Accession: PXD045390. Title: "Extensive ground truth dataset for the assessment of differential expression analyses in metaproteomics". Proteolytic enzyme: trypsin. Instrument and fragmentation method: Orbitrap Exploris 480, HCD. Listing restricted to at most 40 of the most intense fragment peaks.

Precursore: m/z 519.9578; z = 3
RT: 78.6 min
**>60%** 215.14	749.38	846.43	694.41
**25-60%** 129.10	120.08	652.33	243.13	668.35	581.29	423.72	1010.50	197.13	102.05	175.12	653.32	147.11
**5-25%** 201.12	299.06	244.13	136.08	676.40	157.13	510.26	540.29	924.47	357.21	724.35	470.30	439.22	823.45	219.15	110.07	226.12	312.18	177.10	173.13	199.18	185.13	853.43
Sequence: ELLDKLPPAAAYEK (prob. 99%)
Modifications: none
Precursor error: +4.2 ppm
Bonds covered: 8 of 13
Residues whose order the peaks leave open: E1-L2, L3-L6, Y12-E13
Fragment assignments:
mz,ion
102.05,a1
129.10,y1-H2O
136.08,imm Y
147.11,y1
215.14,a2
243.13,b2
244.13,DK internal
357.21,LDK internal
423.72,y8++
439.22,y3
470.30,LLDK internal
510.26,y4
581.29,y5
652.33,y6
694.41,b6-H2O
749.38,y7
846.43,y8